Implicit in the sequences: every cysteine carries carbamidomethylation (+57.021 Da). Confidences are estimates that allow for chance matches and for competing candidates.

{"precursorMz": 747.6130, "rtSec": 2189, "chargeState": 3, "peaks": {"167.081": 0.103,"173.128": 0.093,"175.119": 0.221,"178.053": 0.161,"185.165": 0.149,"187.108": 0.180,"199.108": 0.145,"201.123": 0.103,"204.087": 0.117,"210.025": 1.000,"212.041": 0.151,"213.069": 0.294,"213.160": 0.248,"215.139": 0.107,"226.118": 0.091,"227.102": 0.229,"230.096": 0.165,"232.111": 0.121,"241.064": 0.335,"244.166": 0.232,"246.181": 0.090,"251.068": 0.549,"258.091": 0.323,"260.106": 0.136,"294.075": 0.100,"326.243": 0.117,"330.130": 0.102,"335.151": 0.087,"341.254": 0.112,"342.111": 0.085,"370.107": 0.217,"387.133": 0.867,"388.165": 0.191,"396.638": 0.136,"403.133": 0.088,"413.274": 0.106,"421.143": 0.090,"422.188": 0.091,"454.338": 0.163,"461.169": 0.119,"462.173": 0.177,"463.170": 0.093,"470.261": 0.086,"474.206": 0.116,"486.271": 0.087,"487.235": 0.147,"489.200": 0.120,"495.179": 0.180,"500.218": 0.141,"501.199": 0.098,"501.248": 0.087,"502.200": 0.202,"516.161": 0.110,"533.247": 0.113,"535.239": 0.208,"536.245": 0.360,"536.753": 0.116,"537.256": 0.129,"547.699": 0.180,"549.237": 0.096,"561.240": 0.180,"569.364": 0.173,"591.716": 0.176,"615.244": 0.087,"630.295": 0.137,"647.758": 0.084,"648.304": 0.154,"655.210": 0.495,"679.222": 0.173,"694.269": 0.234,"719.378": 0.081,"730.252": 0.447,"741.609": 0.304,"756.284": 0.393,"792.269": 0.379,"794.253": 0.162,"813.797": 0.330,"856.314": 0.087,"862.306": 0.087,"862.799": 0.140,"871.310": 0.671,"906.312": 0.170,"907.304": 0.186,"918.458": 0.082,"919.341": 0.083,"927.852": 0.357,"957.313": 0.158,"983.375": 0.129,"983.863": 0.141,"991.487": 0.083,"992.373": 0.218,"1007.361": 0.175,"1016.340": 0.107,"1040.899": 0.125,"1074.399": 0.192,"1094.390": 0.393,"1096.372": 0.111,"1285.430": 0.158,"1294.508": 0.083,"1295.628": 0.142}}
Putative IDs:
#1 CPELDDGCSLSTNHCCCR (prob. 99%)
Precursor mass error: -0.1 ppm
Backbone bonds with an ion: 15 of 17
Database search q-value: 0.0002
Source protein: Uncharacterized protein (PLOB_00001912, A0ABN8Q3T8)
Explained peaks:
ion	m/z
y1	175.12
a2	230.10
b2	258.09
y2	335.15
b3	387.13
y5++	396.64
y3	495.18
b4	500.22
y8++	547.70
b5	615.24
y10++	647.76
y4	655.21
y17+++	694.27
parent-H2O+++	741.61
y12++	756.28
y5	792.27
y13++	813.80
y14-H2O++	862.31
y14-NH3++	862.80
y14++	871.31
y6	906.31
y15-NH3++	919.34
y15++	927.85
y16-H2O++	983.38
y16-NH3++	983.86
y16++	992.37
y7	1007.36
b9-H2O	1016.34
y17++	1040.90
y8	1094.39
y10	1294.51

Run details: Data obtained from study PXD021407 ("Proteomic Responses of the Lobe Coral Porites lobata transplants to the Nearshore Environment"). Species of origin: Porites lobata. Conditions of this sample: material: coral fragment; extract: host S9 post-mitochondrial protein fraction, tryptic digest. The digesting enzyme was trypsin. Which instrument and fragmentation? Q Exactive and HCD.